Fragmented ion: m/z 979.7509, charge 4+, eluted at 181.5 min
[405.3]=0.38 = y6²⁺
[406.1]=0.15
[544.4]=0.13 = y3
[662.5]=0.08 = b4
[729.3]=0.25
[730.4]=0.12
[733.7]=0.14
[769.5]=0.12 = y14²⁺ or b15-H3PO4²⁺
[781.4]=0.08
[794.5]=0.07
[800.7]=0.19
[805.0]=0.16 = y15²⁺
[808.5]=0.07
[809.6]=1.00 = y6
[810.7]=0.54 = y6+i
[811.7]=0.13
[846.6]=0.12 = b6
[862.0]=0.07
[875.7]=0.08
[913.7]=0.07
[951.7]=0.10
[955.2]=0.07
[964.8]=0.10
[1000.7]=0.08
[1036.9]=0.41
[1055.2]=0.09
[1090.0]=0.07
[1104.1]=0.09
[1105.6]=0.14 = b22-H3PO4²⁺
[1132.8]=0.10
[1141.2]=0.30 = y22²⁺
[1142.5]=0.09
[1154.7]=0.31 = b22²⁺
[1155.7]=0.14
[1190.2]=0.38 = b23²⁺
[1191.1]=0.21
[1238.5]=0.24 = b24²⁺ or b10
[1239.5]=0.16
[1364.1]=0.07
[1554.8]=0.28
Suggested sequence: (tmt)-DVFAALGS(ph)PAPATGASGQASELAPSTADSAVPPAPAK(tmt) (75%) or (tmt)-DVFAALGSPAPATGAS(ph)GQASELAPSTADSAVPPAPAK(tmt) (5%)

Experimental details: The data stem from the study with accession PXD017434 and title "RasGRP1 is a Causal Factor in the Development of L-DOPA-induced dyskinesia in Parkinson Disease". Taxon: Mus musculus. The enzyme used for digestion was trypsin. Instrument = Orbitrap Fusion; fragmentation = CID. Fragment tolerance: 0.5 m/z.